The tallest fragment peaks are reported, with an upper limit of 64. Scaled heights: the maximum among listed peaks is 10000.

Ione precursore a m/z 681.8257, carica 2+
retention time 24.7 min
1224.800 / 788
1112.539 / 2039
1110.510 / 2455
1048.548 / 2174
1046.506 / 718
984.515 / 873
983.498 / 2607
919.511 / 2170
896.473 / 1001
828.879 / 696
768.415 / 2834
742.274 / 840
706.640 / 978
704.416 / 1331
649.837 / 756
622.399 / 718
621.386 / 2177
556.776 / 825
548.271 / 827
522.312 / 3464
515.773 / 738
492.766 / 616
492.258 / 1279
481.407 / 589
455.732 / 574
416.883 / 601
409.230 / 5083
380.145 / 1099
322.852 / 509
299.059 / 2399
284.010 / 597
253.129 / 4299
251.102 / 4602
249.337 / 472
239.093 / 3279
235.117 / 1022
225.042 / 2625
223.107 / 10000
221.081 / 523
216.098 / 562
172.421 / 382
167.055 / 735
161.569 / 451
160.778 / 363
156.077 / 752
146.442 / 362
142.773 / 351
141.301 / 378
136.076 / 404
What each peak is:
* 136.08 = imm Y
* 156.08 = y1+
* 216.10 = internal-SQ
* 223.11 = a2+
* 235.12 = y2-H2O+
* 251.10 = b2+
* 253.13 = y2+
* 380.15 = b3+
* 409.23 = y3+
* 492.26 = y8++
* 522.31 = y4+
* 548.27 = y9-NH3++
* 556.78 = y9++
* 621.39 = y5+
* 704.42 = y6-CH4SO+
* 742.27 = b6+
* 768.42 = y6+
* 896.47 = y7+
* 919.51 = y8-CH4SO+
* 983.50 = y8+
* 1048.55 = y9-CH4SO+
* 1110.51 = b9+
* 1112.54 = y9+
Interpretation: SYESQM(ox)VIRPH - secure, 99%
Modified residues: oxidation on M6; Formula: C58H91N17O19S; Calculated monoisotopic mass: 1361.6398 Da; Bonds covered: 9 of 10; Observed mass: 1361.637 Da

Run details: The sample derives from Homo sapiens. Ion dissociation was performed by HCD.